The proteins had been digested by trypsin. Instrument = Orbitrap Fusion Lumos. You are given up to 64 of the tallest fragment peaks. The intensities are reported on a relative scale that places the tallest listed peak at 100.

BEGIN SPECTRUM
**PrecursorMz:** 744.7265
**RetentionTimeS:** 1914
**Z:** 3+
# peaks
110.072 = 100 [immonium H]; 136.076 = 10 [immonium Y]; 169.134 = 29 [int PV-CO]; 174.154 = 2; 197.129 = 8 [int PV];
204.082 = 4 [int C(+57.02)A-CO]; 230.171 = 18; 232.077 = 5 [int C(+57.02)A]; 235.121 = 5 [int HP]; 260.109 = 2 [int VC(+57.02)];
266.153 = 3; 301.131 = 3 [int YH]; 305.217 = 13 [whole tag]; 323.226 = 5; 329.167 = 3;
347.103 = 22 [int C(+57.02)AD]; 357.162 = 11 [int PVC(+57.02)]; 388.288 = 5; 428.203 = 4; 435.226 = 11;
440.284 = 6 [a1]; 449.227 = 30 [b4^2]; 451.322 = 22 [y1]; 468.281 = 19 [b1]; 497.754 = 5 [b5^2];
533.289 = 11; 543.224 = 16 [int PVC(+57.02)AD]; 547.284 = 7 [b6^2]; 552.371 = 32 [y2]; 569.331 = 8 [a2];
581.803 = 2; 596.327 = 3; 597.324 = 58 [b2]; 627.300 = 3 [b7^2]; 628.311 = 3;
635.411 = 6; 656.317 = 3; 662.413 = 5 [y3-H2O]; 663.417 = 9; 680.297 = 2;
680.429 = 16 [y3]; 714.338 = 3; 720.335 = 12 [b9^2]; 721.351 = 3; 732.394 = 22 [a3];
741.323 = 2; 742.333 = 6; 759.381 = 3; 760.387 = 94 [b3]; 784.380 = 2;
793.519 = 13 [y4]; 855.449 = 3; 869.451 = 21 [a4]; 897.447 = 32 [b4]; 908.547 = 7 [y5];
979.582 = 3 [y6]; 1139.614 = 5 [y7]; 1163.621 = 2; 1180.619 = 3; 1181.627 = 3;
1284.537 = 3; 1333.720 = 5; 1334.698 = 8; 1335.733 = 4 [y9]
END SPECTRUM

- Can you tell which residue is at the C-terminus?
  Lysine, symbol K.

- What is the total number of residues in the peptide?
  Residue count: 13.

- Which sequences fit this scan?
    (+304.21)-YEYHPVC(+57.02)ADLQTK(+304.21) - confident

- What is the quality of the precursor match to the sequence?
  Calc. m/z 744.7253, error +1.6 ppm.

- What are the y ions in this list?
  y1, y2, y3, y4, y5, y6, y7 and y9.

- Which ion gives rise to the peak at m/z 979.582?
  The annotation at m/z 979.582 is y6, which stands for the last 6 residues (ADLQTK), charge 1+.